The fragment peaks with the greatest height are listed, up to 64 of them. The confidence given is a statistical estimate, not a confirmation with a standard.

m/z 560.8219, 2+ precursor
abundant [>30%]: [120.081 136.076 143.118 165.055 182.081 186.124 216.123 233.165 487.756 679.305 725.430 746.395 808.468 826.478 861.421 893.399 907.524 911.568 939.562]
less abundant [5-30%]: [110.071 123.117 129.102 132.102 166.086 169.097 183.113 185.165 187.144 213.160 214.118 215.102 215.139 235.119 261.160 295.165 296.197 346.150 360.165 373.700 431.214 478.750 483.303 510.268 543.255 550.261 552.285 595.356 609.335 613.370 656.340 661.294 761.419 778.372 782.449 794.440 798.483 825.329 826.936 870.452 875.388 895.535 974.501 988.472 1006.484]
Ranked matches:
#1 NVLRLETLY (high, 99%)
Modified residues: none
Molecular formula: C51H85N13O15
Monoisotopic mass: 1119.6288 Da
Precursor mass error: +0.4 ppm
Matched intensity: 39%
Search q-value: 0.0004
Source protein: Protein TAMALIN (TAMALIN, Q7Z6J2)
Protein positions: 180-188
Species: Homo sapiens
Stretches of unproven order: N1-V2, L5-E6
Peak assignments: 826.478 is b7, 182.081 is y1, 907.524 is y7, 939.562 is b8, 136.076 is imm. Y, 186.124 is a2, 808.468 is b7-H2O, 911.568 is a8, 725.430 is b6, 295.165 is y2, 214.118 is b2, 794.440 is y6, 798.483 is a7, 483.303 is b4

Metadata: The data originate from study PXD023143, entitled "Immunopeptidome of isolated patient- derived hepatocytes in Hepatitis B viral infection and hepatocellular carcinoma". Sample source (organism): Homo sapiens. Sample conditions: extract: HLA-I bound peptides (immunoprecipitation). Keep in mind that nobody digested this sample with a protease before measuring it. Acquisition details: instrument Orbitrap Fusion Lumos, fragmentation HCD.